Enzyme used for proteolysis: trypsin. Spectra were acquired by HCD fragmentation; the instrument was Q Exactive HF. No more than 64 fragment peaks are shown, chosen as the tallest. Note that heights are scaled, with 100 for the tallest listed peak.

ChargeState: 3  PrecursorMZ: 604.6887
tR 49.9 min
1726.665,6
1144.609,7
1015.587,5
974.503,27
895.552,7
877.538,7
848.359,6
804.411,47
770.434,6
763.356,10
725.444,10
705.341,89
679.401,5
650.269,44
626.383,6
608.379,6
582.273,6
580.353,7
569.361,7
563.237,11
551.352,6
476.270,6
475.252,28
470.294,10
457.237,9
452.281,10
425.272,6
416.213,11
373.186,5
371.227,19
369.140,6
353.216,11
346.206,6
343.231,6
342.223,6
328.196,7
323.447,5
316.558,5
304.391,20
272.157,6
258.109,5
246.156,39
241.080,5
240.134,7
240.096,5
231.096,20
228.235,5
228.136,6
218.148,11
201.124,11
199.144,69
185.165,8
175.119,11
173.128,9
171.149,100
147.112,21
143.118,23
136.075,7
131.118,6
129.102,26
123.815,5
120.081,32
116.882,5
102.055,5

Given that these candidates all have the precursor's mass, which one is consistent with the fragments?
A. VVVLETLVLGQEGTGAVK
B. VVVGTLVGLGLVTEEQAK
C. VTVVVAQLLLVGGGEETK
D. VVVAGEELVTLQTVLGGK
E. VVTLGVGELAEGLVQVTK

B, peptide VVVGTLVGLGLVTEEQAK. Number of matched b and y ions: 2 for A, 12 for B, 3 for C, 2 for D and 5 for E.

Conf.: 99%
What each peak is: 171.15 a2; 705.34 y6; 199.14 b2; 804.41 y7; 475.25 y4; 974.50 y9; 129.10 y1-H2O; 147.11 y1; 231.10 int(TE); 371.23 int(VGTL); 218.15 y2; 201.12 y2-NH3; 725.44 b8; 457.24 y4-H2O; 1144.61 y11; 895.55 b10; 569.36 b6; 877.54 b10-H2O; 328.20 y3-H2O; 551.35 b6-H2O; 346.21 y3; 272.16 int(GTL); 102.06 E immonium